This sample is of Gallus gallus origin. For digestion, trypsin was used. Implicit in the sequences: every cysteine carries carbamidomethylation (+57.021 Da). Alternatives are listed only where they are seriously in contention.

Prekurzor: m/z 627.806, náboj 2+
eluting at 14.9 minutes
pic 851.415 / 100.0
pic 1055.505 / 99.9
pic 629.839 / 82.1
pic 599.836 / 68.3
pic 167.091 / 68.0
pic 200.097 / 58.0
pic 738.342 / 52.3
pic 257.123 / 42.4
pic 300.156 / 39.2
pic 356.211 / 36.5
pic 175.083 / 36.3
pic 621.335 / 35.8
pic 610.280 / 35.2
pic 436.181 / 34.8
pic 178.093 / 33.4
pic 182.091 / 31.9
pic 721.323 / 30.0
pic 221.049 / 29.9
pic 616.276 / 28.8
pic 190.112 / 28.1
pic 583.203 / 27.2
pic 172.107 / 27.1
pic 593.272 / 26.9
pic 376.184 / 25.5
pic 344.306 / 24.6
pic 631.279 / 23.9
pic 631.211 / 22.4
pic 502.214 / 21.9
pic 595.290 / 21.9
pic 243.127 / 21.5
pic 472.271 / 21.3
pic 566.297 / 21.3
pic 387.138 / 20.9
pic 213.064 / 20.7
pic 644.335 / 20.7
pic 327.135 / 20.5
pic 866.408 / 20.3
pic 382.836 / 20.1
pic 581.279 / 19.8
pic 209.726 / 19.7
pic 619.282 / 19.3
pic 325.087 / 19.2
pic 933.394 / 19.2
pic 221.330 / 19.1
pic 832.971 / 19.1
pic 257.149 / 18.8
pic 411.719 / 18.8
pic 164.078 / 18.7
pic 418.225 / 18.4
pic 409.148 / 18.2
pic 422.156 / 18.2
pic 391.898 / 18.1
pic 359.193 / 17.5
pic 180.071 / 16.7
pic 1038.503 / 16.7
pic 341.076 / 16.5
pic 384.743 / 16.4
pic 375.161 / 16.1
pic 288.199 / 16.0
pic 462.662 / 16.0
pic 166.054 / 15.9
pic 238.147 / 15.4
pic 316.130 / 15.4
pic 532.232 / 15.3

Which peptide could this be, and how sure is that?
1. AQGFLQSGYQR [very strong]

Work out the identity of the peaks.
610.280: y5, 738.342: y6, 851.415: y7, 1055.505: y9, 200.097: b2, 257.123: b3, 593.272: y5-17, 721.323: y6-17, 1038.503: y9-17, 182.091: b2-18, 172.107: a2, 619.282: parent-17^2

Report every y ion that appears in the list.
y5, y6, y7 and y9.

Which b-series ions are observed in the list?
b2 and b3.

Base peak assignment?
Assignment for m/z 851.415: y7, i.e. the last 7 residues (LQSGYQR), charge 1+.

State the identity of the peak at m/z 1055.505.
m/z 1055.505 represents y9, namely the last 9 residues (GFLQSGYQR), charge 1+.